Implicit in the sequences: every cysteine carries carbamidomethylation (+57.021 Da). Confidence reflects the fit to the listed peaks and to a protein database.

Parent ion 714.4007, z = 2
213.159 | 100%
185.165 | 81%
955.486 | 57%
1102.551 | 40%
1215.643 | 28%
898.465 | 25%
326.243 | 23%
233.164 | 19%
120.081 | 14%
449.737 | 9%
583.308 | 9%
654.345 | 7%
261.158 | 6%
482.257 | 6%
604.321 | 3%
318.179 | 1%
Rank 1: VILFGPFATFSTK
Confidence: firm
Modifications: none | Elemental formula: C71H106N14O17 | Calculated mass: 1426.7860 Da | Error: +0.6 ppm | Matched intensity: 99% | Bond coverage: 7 of 12 | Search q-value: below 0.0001 | From protein: Probable malate:quinone oxidoreductase 2 (mqo2, Q88NF9) | Observed mass: 1426.787 Da | Order not fixed by the main ion series: V1-I2, P6-F7, F10-K13
Assigned peaks:
- 120.081: immonium F
- 185.165: a2
- 213.159: b2
- 233.164: internal LF-CO
- 261.158: internal LF
- 318.179: internal LFG
- 326.243: b3
- 449.737: y8++
- 482.257: y4
- 583.308: y5
- 654.345: y6
- 898.465: y8
- 955.486: y9
- 1102.551: y10
- 1215.643: y11

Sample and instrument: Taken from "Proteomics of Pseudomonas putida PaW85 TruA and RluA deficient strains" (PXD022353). organism=Pseudomonas putida KT2440. Experimental condition: strain: PaW85 (KT2440 isogenic); material: whole cells; genotype: rluA deletion; medium: M9 glucose + casamino acids; time: mid-log phase. Protease: trypsin. Which instrument? LTQ Orbitrap XL.